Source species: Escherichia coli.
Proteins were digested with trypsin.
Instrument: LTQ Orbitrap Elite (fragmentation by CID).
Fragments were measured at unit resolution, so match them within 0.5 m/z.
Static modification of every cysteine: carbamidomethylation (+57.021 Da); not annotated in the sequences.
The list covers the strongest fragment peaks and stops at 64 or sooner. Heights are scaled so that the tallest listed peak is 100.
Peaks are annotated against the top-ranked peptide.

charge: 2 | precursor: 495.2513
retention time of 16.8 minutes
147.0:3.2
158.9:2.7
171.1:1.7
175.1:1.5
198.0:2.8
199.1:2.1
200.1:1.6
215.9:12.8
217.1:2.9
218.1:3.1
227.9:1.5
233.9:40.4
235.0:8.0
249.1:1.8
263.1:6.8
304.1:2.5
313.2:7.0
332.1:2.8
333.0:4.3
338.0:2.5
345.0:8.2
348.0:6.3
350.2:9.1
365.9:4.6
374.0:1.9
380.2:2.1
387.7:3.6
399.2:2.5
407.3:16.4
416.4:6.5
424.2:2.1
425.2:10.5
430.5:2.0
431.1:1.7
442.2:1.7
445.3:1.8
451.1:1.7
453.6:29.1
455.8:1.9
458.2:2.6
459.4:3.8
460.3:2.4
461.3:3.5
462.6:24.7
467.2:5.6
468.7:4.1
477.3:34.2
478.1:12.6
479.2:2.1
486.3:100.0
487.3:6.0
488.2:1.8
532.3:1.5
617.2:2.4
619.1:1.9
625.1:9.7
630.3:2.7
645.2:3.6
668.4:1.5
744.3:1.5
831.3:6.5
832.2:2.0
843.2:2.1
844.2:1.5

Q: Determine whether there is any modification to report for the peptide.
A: Modifications to report: none.

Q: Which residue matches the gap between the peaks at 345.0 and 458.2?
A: The spacing of 113.2 matches leucine or isoleucine (L/I), whose residue mass is 113.1.

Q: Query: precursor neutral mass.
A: 988.488 Da, found by subtracting 1.00728 from the m/z and multiplying the difference by 2.

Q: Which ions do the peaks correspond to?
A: 147.0 is y1+, 218.1 is a3+, 332.1 is a4+, 345.0 is y3+, 399.2 is b5-H2O+, 407.3 is y8-H2O++, 458.2 is y4+, 486.3 is p-H2O++, 630.3 is y6+, 645.2 is b7+, 831.3 is y8+, 832.2 is y8+ isotope

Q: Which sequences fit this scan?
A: ASSNGDLPTK [almost certain]

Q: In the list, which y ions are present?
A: y1, y3, y4, y6 and y8.